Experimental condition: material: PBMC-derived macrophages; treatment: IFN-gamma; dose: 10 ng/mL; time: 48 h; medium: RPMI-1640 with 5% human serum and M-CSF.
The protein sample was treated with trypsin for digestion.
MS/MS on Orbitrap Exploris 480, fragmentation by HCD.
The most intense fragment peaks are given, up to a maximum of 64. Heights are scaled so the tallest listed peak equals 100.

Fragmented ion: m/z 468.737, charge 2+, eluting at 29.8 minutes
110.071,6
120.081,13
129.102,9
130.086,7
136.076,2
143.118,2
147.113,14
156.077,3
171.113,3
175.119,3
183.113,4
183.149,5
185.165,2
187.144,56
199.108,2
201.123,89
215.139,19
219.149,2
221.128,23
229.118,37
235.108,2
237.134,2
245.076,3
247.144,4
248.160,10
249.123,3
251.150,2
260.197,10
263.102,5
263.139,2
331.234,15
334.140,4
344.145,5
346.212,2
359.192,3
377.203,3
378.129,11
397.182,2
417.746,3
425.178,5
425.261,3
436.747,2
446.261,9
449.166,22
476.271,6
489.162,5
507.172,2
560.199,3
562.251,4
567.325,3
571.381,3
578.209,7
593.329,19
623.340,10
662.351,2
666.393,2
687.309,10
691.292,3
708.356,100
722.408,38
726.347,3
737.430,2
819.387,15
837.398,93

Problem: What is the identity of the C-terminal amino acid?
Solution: K (lysine).

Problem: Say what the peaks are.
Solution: F immonium at 120.081; y1-18 at 129.102; y1-17 at 130.086; y1 at 147.113; a2 at 201.123; b2 at 229.118; internal DF-28 at 235.108; internal ED at 245.076; y2 at 260.197; internal DF at 263.102; y3 at 331.234; internal FDA at 334.140; b3 at 344.145; internal DFD at 378.129; y4 at 446.261; internal DFDA at 449.166; internal EDFD at 507.172; y5 at 593.329; y6 at 708.356; y7-18 at 819.387; y7 at 837.398

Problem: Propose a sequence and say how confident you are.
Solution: VEDFDALK, 0.99